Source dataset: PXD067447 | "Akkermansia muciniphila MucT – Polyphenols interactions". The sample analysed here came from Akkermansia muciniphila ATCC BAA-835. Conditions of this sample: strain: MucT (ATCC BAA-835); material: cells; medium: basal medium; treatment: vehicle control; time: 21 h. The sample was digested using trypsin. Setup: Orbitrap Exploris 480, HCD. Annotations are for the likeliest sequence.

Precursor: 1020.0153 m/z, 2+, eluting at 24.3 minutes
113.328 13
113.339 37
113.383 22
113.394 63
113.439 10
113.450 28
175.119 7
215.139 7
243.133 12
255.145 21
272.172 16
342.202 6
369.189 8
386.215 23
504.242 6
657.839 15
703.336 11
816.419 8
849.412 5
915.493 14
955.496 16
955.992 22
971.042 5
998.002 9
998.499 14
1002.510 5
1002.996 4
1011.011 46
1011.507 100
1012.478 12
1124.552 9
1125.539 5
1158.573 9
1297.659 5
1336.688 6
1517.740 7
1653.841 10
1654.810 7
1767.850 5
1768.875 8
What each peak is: 175.119 is y1, 272.172 is y2, 386.215 is y3, 703.336 is y6, 816.419 is y7, 915.493 is y8, 1158.573 is y10, 657.839 is y11++, 849.412 is y14++, 955.496 is y16++, 243.133 is b2, 342.202 is b3, 1336.688 is b11, 1767.850 is b15, 255.145 is y2-NH3, 369.189 is y3-NH3, 1297.659 is y11-NH3, 1517.740 is y13-NH3, 215.139 is a2, 1011.011 is p-H2O++, 1011.507 is p-NH3++, 955.992 is y16++ isotope
Peptide candidates:
1) EIVYGYRNEVLSTENPR, very strong, 99%
Modified residues: none | Precursor mass error: +2.0 ppm | Matched intensity: 58% | Bonds covered: 11 of 16 | Species: Akkermansia muciniphila | Measured neutral mass: 2038.016 Da | Order taken from the database: Y4-Y6, N8-E9, S12-E14